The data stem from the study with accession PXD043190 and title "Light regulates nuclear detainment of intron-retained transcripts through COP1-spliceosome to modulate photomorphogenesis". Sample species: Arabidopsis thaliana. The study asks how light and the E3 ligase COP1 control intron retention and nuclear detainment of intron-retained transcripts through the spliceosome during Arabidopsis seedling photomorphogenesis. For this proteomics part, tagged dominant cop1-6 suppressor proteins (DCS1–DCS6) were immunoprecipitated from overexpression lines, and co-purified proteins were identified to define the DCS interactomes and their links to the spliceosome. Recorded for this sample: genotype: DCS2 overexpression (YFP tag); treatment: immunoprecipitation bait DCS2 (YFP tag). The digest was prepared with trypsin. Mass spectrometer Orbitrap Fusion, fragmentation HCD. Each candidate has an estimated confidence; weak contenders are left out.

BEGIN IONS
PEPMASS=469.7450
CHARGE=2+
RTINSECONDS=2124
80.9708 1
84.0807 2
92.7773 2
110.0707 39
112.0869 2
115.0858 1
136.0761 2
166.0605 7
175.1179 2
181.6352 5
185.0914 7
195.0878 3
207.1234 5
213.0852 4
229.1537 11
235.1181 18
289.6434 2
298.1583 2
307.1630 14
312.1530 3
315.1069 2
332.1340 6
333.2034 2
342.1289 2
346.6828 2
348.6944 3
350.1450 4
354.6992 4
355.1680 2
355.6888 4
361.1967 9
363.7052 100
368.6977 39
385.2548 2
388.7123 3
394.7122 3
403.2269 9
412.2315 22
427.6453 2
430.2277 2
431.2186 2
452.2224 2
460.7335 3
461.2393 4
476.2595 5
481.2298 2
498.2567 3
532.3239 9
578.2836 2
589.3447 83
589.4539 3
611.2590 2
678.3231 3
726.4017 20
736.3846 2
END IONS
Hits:
1. DPHGFRPL [confident, 99%]
Calculated monoisotopic mass: 937.4770 Da
Mass error: -1.7 ppm
Bond coverage: 6 of 7
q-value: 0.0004
Specificity: one end was not made by the enzyme
Residues the ladder does not order: P7-L8
Ion assignments: 229.1537 y2 +PL, 385.2548 y3 +R, 532.3239 y4 +F, 589.3447 y5 +G, 726.4017 y6 +H, 363.7052 y6++, 412.2315 y7++ +P, 213.0852 b2 +DP, 350.1450 b3 +H, 332.1340 b3-H2O, 185.0914 a2, 195.0878 int. HG, 207.1234 int. PH-CO, 235.1181 int. PH, 361.1967 int. GFR, 498.2567 int. HGFR, 110.0707 H immonium, 112.0869 R-NH3 immonium